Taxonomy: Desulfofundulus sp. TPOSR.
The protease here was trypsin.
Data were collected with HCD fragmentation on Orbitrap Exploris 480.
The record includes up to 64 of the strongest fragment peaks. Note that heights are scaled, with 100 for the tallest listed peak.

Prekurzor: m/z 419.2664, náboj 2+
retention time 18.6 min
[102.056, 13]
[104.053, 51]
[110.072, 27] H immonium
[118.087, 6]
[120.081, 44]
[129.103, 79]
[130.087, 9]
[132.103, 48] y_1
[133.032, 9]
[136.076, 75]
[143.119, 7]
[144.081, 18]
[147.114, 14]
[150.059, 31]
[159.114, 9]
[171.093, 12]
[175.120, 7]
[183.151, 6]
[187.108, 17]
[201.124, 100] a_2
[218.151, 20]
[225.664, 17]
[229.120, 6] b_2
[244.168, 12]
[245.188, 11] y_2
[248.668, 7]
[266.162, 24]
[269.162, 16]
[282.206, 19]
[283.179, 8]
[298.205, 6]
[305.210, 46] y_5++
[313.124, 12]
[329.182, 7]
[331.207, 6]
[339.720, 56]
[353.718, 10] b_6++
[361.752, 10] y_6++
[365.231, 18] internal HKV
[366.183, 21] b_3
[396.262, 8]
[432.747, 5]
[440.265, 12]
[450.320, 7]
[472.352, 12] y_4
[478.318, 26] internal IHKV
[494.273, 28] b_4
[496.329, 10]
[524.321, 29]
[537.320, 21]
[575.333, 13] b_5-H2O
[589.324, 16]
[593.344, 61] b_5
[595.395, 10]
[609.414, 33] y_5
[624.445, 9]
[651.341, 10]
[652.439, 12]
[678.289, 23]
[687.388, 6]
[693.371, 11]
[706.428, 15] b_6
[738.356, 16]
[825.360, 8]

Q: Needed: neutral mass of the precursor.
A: 836.518 Da, calculated as (m/z − 1.00728) × 2.

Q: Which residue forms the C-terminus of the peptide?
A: L/I, leucine or isoleucine.

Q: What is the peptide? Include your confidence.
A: DIHKVIL
Match confidence: highly likely, 90%
Other candidates: DIHKVLL - less likely, 10%

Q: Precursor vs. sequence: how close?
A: The error is +7.5 ppm relative to the theoretical m/z of 419.2633.

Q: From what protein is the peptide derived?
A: Chaperone protein DnaK (dnaK, A0A1M6AB49, Desulfofundulus thermosubterraneus), residues 304 to 310 (not unique: other genes encoding it, 1).

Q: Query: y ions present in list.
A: y1, y2, y4, y5 and y6.

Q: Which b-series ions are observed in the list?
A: b2, b3, b4, b5 and b6.